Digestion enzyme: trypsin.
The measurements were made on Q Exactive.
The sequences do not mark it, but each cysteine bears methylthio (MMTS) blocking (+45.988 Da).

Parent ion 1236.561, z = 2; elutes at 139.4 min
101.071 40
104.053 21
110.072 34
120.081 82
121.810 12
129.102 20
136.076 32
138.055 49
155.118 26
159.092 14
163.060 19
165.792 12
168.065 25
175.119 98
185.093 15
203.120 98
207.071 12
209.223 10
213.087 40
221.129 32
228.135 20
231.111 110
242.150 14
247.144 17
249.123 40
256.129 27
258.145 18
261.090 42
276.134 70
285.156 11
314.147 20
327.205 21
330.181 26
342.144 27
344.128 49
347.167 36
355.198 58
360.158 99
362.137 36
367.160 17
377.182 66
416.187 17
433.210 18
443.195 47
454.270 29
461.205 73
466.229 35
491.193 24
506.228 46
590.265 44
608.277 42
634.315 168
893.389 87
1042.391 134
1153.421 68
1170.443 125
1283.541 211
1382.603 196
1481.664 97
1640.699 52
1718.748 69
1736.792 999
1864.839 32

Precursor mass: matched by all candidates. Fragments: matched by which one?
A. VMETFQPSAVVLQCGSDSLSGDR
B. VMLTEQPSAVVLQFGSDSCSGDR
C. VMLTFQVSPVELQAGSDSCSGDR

A. For the b and y ions, the match counts are 14 for A, 2 for B and 2 for C.

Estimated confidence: secure, 99%
Assigned peaks: [(101.071, "imm. Q"), (104.053, "imm. M"), (120.081, "imm. F"), (175.119, "y1"), (185.093, "int. PS"), (203.120, "a2"), (221.129, "int. TF-CO"), (231.111, "int. TF-H2O"), (242.150, "int. LQ"), (249.123, "int. TF"), (256.129, "int. PSA"), (258.145, "int. SAV"), (261.090, "int. ME"), (276.134, "int. FQ"), (342.144, "b3-H2O"), (344.128, "int. MET-H2O"), (347.167, "y3"), (355.198, "int. PSAV"), (360.158, "b3"), (362.137, "int. MET"), (377.182, "int. TFQ"), (416.187, "y4-H2O"), (433.210, "a4"), (443.195, "b4-H2O"), (461.205, "b4"), (590.265, "b5-H2O"), (608.277, "b5"), (634.315, "y6"), (893.389, "y9"), (1042.391, "y10"), (1153.421, "y11-NH3"), (1170.443, "y11"), (1283.541, "y12"), (1382.603, "y13"), (1481.664, "y14"), (1736.792, "y17"), (1864.839, "y18")]